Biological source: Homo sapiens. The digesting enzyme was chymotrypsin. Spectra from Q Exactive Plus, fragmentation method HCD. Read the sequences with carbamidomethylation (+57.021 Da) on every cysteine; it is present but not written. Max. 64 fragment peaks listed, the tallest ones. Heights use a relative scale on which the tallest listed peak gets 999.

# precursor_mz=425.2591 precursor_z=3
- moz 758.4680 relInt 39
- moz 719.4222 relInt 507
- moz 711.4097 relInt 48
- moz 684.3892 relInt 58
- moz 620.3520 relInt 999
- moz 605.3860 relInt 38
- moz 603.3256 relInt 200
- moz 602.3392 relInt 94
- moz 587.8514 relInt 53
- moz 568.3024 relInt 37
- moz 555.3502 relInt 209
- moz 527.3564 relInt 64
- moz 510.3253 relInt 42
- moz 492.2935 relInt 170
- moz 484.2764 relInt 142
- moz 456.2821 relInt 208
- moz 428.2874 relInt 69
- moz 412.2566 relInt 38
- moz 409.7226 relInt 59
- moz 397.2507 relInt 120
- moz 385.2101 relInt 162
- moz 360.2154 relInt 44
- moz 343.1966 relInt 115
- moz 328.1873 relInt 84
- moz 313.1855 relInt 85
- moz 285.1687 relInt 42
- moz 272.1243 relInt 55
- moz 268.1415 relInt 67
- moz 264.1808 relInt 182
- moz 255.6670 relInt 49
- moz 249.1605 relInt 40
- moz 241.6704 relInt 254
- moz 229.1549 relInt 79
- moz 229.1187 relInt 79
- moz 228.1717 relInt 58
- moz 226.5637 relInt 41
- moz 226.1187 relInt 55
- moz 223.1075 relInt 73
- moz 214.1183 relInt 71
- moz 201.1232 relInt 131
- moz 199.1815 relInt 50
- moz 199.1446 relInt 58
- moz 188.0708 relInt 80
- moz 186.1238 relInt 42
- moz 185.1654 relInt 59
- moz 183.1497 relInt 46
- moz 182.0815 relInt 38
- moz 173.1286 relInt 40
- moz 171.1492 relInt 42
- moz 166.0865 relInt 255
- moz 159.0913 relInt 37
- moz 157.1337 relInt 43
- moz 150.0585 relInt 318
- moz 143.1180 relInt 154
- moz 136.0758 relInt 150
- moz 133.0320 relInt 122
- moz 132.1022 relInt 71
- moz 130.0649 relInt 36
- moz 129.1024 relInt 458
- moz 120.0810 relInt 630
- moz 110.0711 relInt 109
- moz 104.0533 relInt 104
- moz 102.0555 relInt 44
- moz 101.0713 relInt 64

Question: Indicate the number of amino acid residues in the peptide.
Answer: It contains 11 residues.

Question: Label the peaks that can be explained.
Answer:
101.07  imm. Q
120.08  imm. F
166.09  y1+
171.15  int. VV-CO
199.14  int. VV
201.12  int. DL-CO
223.11  y2+
228.17  b2+
229.12  int. DL
285.17  int. QR
328.19  int. DLV
343.20  b3+
360.22  y6++
428.29  a4+
456.28  b4+
492.29  y4+
527.36  a5+
555.35  b5+
587.85  y10++
603.33  y5-NH3+
620.35  y5+
719.42  y6+

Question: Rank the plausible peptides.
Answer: VKDLVVQRLGF
Match confidence: almost certain